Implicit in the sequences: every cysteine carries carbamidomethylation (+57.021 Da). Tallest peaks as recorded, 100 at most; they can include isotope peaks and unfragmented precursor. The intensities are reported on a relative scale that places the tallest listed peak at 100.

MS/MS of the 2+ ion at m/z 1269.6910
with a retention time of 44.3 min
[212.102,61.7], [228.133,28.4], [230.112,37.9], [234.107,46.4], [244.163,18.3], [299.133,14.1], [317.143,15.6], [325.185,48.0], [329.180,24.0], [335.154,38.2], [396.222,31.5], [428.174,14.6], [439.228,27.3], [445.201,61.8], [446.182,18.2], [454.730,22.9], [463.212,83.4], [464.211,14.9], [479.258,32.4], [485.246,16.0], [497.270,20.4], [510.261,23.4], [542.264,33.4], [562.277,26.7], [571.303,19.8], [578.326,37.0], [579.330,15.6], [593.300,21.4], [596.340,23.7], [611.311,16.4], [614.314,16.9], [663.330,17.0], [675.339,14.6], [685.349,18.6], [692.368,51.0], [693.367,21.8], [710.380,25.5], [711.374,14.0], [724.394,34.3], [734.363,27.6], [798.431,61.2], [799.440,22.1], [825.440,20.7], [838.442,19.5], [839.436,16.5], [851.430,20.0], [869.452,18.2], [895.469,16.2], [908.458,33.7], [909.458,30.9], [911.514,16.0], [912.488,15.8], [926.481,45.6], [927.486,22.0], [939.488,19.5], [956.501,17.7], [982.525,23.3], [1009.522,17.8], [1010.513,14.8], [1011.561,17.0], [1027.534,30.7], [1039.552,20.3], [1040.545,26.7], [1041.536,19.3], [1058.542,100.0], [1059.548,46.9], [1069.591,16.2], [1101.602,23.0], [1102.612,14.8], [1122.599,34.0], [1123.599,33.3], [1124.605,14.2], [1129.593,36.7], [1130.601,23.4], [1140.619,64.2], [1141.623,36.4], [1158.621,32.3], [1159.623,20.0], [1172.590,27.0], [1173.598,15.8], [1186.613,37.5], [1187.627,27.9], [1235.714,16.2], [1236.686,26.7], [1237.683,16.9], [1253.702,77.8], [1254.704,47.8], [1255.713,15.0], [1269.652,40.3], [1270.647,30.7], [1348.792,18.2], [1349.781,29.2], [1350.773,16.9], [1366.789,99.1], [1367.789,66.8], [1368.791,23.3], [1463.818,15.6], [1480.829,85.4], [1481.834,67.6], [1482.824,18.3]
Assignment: ALKEENIQTLLINPNIATVQTSQ, firm
Modifications: none; Mass error: -1.0 ppm; Bonds covered: 15 of 22; From protein: Multifunctional protein CAD (CAD, P27708); Precursor neutral mass: 2537.367 Da; Termini: one end was not made by the enzyme; Residues the ladder does not order: A1-E5, P14-I16, S22-Q23
Peak labels: 234.11 y2 | 335.15 y3 | 463.21 y4 | 562.28 y5 | 663.33 y6 | 734.36 y7 | 1058.54 y10 | 1172.59 y11 | 571.30 b5 | 685.35 b6 | 798.43 b7 | 926.48 b8 | 1027.53 b9 | 1140.62 b10 | 1253.70 b11 | 1366.79 b12 | 1480.83 b13 | 317.14 y3-H2O | 445.20 y4-H2O | 446.18 y4-NH3 | 1009.52 b9-H2O | 1010.51 b9-NH3 | 1122.60 b10-H2O | 1236.69 b11-NH3 | 212.10 internal NP | 228.13 internal NI | 230.11 internal QT | 325.19 internal INP | 329.18 internal TVQ | 396.22 internal PNIA | 439.23 internal INPN | 497.27 internal PNIAT | 596.34 internal PNIATV | 799.44 b7 M+1 | 927.49 b8 M+1 | 1059.55 y10 M+1 | 1123.60 b10-H2O M+1 | 1124.61 b10-H2O M+2 | 1141.62 b10 M+1 | 1173.60 y11 M+1 | 1237.68 b11-NH3 M+1 | 1254.70 b11 M+1 | 1255.71 b11 M+2 | 1367.79 b12 M+1 | 1368.79 b12 M+2 | 1481.83 b13 M+1

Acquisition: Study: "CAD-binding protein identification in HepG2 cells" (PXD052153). This sample is of Homo sapiens origin. Sample conditions: strain: HepG2; material: cell lysate; genotype: stable expression of FLAG-tagged CAD; treatment: pull-down with bait FLAG-CAD; extract: anti-FLAG M2 affinity purification, on-bead tryptic digest. The sample was digested using trypsin. Mass spectrometer: Q Exactive. Fragmentation method: HCD.